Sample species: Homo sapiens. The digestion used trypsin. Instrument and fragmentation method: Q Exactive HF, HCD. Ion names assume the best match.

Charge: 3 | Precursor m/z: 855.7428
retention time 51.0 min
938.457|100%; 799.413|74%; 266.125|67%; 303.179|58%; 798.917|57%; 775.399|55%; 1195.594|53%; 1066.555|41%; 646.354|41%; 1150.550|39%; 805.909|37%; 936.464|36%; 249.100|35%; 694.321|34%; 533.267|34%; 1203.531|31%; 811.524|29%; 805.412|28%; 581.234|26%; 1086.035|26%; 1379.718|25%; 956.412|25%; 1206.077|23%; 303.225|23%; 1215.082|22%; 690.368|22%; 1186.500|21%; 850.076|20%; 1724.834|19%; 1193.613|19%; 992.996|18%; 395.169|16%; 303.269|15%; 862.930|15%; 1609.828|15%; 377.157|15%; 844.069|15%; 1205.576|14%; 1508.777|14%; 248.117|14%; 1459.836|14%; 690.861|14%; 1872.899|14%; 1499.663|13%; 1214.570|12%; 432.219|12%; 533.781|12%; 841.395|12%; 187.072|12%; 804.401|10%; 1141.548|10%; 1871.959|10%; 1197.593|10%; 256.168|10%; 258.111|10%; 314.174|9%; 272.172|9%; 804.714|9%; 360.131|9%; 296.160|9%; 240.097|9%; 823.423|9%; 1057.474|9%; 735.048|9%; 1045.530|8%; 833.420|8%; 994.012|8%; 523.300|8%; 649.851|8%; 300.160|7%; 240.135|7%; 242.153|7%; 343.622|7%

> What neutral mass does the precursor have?
A neutral mass of 2564.207 Da follows from (m/z − 1.00728) × 3.

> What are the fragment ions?
303.179 (y2 +QR); 432.219 (y3 +E); 533.267 (y4 +T); 646.354 (y5 +I); 775.399 (y6 +E); 938.457 (y7 +Y); 1066.555 (y8 +K); 533.781 (y8(2+)); 1195.594 (y9 +E); 1379.718 (y10 +K[Propionyl]); 690.368 (y10(2+)); 1508.777 (y11 +E); 1609.828 (y12 +T); 805.412 (y12(2+)); 1724.834 (y13 +D); 862.930 (y13(2+)); 936.464 (y14(2+) +F); 992.996 (y15(2+) +I); 1086.035 (y17(2+) +GE); 1150.550 (y18(2+) +E); 1214.570 (y19(2+) +Q); 266.125 (b2 +HQ); 395.169 (b3 +E); 581.234 (b5 +GE); 694.321 (b6 +I); 841.395 (b7 +F); 956.412 (b8 +D); 1057.474 (b9 +T); 1186.500 (b10 +E); 1499.663 (b12 +K[Propionyl]E); 1141.548 (y18-H2O(2+)); 1205.576 (y19-H2O(2+)); 1206.077 (y19-NH3(2+)); 248.117 (b2-H2O); 249.100 (b2-NH3); 377.157 (b3-H2O); 850.076 (parent-NH3(3+)); 187.072 (int EG); 240.097 (int QE-H2O); 258.111 (int QE); 296.160 (int EK[Propionyl]-H2O); 314.174 (int EK[Propionyl]); 805.909 (y12(2+) M+1); 1215.082 (y19(2+) M+1)

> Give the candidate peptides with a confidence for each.
HQEGEIFDTEK[Propionyl]EKYEITEQR
P(correct): 0.90
Next best: none in contention

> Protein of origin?
Large ribosomal subunit protein eL6 (RPL6, Q02878), residues 227 to 246.